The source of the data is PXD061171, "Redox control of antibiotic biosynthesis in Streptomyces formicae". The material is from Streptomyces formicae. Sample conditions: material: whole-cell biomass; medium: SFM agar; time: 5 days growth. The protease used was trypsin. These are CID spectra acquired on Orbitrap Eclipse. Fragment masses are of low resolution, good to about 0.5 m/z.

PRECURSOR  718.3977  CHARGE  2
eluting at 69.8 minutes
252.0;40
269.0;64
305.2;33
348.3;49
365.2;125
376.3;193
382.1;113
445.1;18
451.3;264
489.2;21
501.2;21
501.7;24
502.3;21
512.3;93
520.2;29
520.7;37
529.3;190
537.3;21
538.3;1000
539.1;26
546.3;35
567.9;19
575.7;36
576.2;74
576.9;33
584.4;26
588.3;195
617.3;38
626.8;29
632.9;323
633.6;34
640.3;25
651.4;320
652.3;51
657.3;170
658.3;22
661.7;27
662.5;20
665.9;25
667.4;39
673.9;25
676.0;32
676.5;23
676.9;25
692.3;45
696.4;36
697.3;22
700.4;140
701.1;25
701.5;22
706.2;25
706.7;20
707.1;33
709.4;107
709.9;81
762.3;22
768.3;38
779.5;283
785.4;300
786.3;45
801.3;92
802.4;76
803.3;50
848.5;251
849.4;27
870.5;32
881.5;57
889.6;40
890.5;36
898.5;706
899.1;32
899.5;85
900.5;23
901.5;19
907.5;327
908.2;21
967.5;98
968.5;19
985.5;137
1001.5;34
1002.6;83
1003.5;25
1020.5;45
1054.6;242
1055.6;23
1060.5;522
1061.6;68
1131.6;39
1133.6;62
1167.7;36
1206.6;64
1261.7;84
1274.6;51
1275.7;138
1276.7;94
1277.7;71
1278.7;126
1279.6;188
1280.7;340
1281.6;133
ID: [TMTpro]-APDMTSLIQR, probability 0.98
PTMs: a TMTpro tag on the N-terminus
Calculated monoisotopic mass: 1434.7825 Da
Precursor mass error: -1.2 ppm
Share of listed intensity explained: 25%
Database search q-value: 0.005
Protein: 5'-nucleotidase (KY5_3801c, A0A291QAT5)
Protein positions: 384-393
Protein's organism: Streptomyces formicae
Residues the ladder does not order: P2-D3, M4-S6
Labelled peaks: 348.3: a1, 376.3: b1, 512.3: y4-NH3, 529.3: y4, 588.3: b3, 700.4: y6-NH3, 709.4: precursor-H2O++, 848.5: y7, 849.4: y7 isotope, 907.5: b6, 1002.6: b7-H2O, 1003.5: b7-H2O isotope, 1020.5: b7, 1060.5: y9, 1061.6: y9 isotope, 1133.6: b8, 1261.7: b9